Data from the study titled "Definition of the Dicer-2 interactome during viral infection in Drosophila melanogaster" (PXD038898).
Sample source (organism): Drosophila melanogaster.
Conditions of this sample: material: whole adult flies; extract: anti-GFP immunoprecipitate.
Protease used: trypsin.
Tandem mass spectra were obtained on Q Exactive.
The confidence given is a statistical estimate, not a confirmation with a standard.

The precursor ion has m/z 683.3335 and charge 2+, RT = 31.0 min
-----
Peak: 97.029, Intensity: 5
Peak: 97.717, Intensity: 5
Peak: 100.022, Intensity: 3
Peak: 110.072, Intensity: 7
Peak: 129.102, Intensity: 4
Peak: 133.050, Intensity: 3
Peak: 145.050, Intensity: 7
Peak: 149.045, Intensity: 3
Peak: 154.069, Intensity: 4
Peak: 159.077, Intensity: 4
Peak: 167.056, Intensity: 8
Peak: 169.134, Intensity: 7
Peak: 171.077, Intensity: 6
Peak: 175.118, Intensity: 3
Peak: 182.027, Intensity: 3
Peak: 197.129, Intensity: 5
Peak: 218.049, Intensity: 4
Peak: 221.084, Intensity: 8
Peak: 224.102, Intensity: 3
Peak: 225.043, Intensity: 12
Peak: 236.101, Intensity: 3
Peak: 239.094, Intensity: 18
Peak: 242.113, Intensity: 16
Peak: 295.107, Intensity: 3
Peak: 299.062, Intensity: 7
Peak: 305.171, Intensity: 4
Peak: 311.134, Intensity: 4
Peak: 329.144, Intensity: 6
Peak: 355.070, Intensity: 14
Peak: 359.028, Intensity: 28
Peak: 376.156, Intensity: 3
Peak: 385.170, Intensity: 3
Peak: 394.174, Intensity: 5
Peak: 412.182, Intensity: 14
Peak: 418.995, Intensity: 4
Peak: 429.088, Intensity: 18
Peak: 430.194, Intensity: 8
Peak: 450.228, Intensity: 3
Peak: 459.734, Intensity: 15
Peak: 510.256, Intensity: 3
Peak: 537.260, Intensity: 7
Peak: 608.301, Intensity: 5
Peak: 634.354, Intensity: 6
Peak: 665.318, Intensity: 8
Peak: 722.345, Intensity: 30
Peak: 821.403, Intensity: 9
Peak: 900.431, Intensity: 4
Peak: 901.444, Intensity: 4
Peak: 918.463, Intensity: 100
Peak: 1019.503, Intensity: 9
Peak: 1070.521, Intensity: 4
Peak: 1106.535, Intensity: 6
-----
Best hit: ASTSTPVGGASTSSR, 99%
Modifications: none; Theoretical neutral mass: 1364.6532 Da; Precursor mass error: -0.5 ppm; Matched intensity: 52%; Bond coverage: 11 of 14; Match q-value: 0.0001; Protein match: Lamin-C (LamC, Q03427); Position in protein: 15-29; Species: Drosophila melanogaster
What each peak is: 159.077 (b2) | 169.134 (int(PV-CO)) | 175.118 (y1) | 197.129 (int(PV)) | 242.113 (b3-H2O) | 329.144 (b4-H2O) | 430.194 (b5-H2O) | 450.228 (y4) | 459.734 (y10²⁺) | 510.256 (y11²⁺) | 537.260 (y5) | 608.301 (y6) | 665.318 (y7) | 722.345 (y8) | 821.403 (y9) | 901.444 (y10-NH3) | 918.463 (y10) | 1019.503 (y11) | 1106.535 (y12)